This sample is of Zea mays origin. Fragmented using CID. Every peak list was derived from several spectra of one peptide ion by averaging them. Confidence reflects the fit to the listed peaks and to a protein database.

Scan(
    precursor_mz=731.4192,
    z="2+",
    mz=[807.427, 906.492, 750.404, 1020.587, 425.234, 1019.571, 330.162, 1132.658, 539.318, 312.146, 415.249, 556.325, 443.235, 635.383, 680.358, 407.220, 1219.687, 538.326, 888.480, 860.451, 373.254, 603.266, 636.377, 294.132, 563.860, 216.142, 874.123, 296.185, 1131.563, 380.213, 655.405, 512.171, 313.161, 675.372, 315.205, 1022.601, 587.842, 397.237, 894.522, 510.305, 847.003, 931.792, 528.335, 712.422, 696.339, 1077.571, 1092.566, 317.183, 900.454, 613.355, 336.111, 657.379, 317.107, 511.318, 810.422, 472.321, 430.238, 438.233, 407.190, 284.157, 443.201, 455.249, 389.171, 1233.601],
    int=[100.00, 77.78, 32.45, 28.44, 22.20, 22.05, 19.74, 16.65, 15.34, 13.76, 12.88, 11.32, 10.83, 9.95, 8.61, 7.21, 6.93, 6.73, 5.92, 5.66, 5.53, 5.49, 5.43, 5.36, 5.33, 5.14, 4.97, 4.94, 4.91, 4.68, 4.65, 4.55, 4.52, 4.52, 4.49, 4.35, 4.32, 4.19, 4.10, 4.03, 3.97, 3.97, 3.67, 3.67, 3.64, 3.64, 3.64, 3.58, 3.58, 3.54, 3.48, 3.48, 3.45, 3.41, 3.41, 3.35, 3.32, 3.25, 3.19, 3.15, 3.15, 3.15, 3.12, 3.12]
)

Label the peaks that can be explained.
* 373.254 = y3 +VVR
* 472.321 = y4 +V
* 635.383 = y5 +Y
* 750.404 = y6 +D
* 807.427 = y7 +G
* 906.492 = y8 +V
* 1019.571 = y9 +I
* 510.305 = y9²⁺
* 1132.658 = y10 +L
* 1219.687 = y11 +S
* 330.162 = b3 +ELS
* 443.235 = b4 +L
* 556.325 = b5 +I
* 655.405 = b6 +V
* 712.422 = b7 +G
* 888.480 = y8-H2O
* 312.146 = b3-H2O
* 425.234 = b4-H2O
* 538.326 = b5-H2O
* 415.249 = a4
* 528.335 = a5
* 336.111 = internal GDY
* 636.377 = y5 13C

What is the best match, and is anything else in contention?
  ELSLIVGDYVVVR [very high]

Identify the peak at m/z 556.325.
m/z 556.325 = b5; the first 5 residues (ELSLI), charge 1+.